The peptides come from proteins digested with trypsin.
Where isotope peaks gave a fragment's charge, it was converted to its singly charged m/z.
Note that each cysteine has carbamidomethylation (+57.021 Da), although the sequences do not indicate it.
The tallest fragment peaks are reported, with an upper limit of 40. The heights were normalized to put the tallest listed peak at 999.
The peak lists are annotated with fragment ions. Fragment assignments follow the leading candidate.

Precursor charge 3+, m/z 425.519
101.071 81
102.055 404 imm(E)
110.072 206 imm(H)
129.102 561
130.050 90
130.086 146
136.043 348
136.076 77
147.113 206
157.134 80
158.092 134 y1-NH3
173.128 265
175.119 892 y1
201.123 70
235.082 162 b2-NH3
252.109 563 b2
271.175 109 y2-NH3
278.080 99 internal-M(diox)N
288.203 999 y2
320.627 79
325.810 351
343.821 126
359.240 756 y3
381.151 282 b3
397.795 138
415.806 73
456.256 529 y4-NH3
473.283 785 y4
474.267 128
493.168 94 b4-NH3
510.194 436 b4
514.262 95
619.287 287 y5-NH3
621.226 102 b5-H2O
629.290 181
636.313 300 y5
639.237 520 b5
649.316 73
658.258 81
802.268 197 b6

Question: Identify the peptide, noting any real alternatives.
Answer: NHEEEM(diox)NALR - high